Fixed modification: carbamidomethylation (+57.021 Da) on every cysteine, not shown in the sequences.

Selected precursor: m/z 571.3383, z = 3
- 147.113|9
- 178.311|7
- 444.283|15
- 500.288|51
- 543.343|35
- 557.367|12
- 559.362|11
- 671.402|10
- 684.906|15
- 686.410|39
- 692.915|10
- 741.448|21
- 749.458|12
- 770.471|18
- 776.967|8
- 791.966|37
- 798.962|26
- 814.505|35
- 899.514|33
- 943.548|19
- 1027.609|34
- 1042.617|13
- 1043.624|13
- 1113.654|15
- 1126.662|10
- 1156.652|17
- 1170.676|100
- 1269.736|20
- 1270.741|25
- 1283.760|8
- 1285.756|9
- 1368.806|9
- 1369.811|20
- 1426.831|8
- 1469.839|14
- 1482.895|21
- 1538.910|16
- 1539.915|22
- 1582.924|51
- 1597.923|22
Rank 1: VDLVLEKEVAGLWIK
Assignment confidence: 99%
Next best: -
Modified residues: none
Molecular formula: C81H134N18O22
Theoretical neutral mass: 1710.9920 Da
Mass error: +0.6 ppm
Protein's organism: Homo sapiens
Order taken from the database: none
Ion assignments: 147.11 is y1+; 444.28 is c4+; 543.34 is z4+; 557.37 is c5+; 559.36 is y4+; 671.40 is z6+; 684.91 is z12++; 686.41 is c6+; 692.92 is y12++; 741.45 is z13++; 749.46 is y13++; 770.47 is z7+; 791.97 is c14++; 798.96 is z14++; 814.51 is c7+; 899.51 is z8+; 943.55 is c8+; 1027.61 is z9+; 1042.62 is c9+; 1043.62 is y9+; 1113.65 is c10+; 1156.65 is z10+; 1170.68 is c11+; 1269.74 is z11+; 1270.74 is z11+H+; 1283.76 is c12+; 1285.76 is y11+; 1368.81 is z12+; 1369.81 is z12+H+; 1469.84 is c13+; 1482.90 is z13+H+; 1582.92 is c14+; 1597.92 is z14+H+

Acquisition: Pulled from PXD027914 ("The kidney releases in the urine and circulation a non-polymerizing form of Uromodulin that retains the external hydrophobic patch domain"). Sample species: Homo sapiens. Recorded for this sample: method: Orbitrap Fusion Lumos, trypsin digest, EThcD. Protein cleavage by trypsin. Fragmentation mode: EThcD.